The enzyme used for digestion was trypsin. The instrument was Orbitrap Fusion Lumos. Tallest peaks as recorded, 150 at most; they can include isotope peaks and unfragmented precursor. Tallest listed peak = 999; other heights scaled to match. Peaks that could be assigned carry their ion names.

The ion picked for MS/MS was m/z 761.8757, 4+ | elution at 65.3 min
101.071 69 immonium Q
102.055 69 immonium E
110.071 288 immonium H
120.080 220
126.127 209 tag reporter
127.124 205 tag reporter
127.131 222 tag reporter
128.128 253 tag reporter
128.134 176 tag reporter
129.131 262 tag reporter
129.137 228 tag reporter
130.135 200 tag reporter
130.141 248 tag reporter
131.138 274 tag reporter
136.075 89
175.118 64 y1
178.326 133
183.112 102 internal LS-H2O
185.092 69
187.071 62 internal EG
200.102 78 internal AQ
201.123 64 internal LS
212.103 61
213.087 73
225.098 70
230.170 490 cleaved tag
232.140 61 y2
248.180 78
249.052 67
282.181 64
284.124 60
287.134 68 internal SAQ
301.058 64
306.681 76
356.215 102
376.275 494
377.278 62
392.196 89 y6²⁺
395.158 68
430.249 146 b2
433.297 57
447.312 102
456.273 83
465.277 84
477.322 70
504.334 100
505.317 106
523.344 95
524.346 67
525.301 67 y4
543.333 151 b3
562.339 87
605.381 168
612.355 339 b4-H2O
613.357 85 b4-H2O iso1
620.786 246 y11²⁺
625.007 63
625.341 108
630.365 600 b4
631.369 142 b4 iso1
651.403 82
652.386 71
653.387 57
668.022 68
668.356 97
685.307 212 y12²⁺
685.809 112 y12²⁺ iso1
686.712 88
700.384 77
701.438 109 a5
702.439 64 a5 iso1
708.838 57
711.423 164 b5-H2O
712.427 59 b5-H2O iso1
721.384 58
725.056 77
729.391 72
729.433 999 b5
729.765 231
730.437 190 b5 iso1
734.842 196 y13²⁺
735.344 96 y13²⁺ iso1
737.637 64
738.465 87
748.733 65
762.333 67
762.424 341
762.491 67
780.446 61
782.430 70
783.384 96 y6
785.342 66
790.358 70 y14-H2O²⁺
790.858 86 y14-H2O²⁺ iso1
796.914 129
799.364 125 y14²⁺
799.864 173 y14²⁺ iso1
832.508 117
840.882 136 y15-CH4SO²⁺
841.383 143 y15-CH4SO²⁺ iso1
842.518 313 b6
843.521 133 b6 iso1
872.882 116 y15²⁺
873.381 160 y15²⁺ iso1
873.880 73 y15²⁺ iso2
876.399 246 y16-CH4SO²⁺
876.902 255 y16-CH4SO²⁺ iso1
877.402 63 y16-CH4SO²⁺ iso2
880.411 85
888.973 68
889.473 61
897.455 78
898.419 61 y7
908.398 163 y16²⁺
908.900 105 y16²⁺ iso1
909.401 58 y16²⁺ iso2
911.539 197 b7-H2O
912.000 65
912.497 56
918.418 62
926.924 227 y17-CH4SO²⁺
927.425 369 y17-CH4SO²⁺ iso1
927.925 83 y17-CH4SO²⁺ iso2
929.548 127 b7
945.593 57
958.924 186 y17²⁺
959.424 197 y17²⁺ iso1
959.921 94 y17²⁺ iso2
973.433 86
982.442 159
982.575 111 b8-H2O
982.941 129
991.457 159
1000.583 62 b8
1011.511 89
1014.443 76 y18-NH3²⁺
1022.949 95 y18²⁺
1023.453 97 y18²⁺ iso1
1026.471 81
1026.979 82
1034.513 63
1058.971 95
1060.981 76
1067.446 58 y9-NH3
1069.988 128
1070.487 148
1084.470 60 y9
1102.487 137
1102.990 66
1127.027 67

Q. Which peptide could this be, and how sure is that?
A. (+229.16)-AELSVLSAQTAM(+15.99)EVEGVGEDEEHRGR, probability 0.99

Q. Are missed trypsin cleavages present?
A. Missed after R24; count 1.

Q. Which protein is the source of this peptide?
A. Striated muscle-specific serine/threonine-protein kinase (Speg, Q62407), residues 1575 to 1600.

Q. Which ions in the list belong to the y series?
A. y1, y2, y4, y6, y7, y9, y11, y12, y13, y14, y15, y16, y17 and y18.